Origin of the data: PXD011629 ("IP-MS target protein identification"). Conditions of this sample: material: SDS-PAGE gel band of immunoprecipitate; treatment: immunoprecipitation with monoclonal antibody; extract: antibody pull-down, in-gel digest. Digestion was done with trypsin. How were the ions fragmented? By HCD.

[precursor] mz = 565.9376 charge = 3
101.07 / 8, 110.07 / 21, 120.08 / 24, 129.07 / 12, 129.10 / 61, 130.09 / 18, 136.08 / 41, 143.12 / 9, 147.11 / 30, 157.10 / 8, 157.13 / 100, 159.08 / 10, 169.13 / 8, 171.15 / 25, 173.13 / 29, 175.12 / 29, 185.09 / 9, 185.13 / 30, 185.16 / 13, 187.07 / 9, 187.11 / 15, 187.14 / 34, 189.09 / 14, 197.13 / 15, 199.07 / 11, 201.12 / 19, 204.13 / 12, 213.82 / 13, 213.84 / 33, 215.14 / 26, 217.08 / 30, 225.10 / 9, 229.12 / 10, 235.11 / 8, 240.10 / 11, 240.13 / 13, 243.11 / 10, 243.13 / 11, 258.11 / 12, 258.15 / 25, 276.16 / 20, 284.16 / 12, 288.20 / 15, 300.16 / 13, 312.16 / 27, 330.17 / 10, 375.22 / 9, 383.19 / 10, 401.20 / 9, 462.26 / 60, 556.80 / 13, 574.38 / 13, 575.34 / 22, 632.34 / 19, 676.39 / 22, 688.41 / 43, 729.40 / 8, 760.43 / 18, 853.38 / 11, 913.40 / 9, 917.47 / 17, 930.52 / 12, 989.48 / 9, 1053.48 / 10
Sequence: ALDTLEDDM(ox)TISVEK
Assignment confidence: 99%
Formula: C70H118N16O30S
Theoretical neutral mass: 1694.7920 Da
Precursor error: -0.6 ppm
Explained intensity: 39%
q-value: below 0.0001
Protein match: Squalene synthase (FDFT1, P37268)
Residues: 78-92
Observed mass: 1694.791 Da
Labelled peaks: 157.13: a2, 129.10: y1-H2O, 462.26: y4, 147.11: y1, 185.13: b2, 312.16: int LDT-H2O, 258.15: y2-H2O, 575.34: y5, 676.39: y6, 276.16: y2, 130.09: y1-NH3, 300.16: b3, 1053.48: y9, 383.19: b4-H2O, 330.17: int LDT, 401.20: b4, 989.48: y9-CH4SO, 375.22: y3